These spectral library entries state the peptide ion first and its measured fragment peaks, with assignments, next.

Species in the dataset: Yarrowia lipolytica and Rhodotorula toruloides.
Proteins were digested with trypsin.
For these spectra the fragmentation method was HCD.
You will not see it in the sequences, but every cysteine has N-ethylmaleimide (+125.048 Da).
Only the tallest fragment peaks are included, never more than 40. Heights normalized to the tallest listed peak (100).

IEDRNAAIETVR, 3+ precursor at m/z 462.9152
110.071:4
158.092:3 "y1-NH3"
175.118:13 "y1"
178.315:10
215.138:11 "a2"
243.133:6 "b2"
257.159:3 "y2-NH3"
274.185:3 "y2"
309.185:4 "y5 2+"
336.176:16
344.181:3 "internal IET"
350.174:10 "b6 2+"
371.695:19
375.235:26 "y3"
384.851:3
396.211:3
402.864:11
452.882:3
457.218:3 "internal DRNA"
486.266:9 "y4-H2O"
504.278:64 "y4"
515.292:7 "y9 2+"
532.291:5
572.807:52 "y10 2+"
586.262:6
617.360:43 "y5"
619.302:3
628.317:19
629.309:4
637.328:100 "y11 2+"
657.294:13
671.351:4 "a6"
688.394:10 "y6"
699.342:19 "b6"
706.362:5
742.383:8 "a7"
753.345:4 "b7-NH3"
759.433:3 "y7"
770.378:51 "b7"
883.470:5 "b8"
Match probability: 0.99

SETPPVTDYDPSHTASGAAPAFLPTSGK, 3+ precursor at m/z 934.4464
147.112:7 "y1"
178.327:9
189.086:13 "a2"
217.081:25 "b2"
318.130:11 "b3"
459.256:10 "y9 2+"
489.266:53 "y5"
555.253:7
602.348:11 "y6"
605.770:12
632.285:8
675.802:8
684.804:9
713.318:9
748.834:28
749.419:8 "y7"
756.887:7 "y16 2+"
784.351:36
788.343:31
804.897:9
822.732:26
828.736:100 "y25 3+"
848.930:27 "y18 2+"
856.418:8
868.390:10
870.451:11
917.504:51 "y9"
941.933:10
987.982:11 "y20 2+"
988.539:17 "y10"
1045.492:13 "y21 2+"
1059.576:11 "y11"
1096.019:23 "y22 2+"
1116.600:12 "y12"
1194.072:56 "y24 2+"
1203.631:20 "y13"
1242.599:53 "y25 2+"
1274.664:11 "y14"
1375.702:10 "y15"
1696.865:8 "y18"
Match probability: 0.99